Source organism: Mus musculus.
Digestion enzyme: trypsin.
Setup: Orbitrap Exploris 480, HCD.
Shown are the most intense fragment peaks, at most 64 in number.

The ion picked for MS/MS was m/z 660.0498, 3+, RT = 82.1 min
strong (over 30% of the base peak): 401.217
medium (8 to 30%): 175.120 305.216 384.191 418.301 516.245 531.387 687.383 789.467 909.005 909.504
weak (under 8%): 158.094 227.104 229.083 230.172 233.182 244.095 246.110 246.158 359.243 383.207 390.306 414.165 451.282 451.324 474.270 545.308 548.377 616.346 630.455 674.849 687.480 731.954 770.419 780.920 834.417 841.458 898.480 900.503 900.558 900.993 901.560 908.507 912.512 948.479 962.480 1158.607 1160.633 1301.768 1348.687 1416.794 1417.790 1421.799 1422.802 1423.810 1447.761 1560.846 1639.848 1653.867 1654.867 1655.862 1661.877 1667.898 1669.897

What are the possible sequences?
(tmtpro)-ILVGNK(tmtpro)NDDPER
Probability correct: 99%
Other contenders: none

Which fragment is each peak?
401.217 y3, 175.120 y1, 418.301 b1, 789.467 b9²⁺, 516.245 y4, 531.387 b2, 305.216 whole tag, 384.191 y3-NH3, 390.306 a1, 630.455 b3, 1348.687 y9, 731.954 b8²⁺, 383.207 y3-H2O, 158.094 y1-NH3, 780.920 y11²⁺, 1447.761 y10, 227.104 internal PE, 1560.846 y11, 674.849 y9²⁺, 687.480 b4

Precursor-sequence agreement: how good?
Calc. m/z 660.0453, error +6.8 ppm.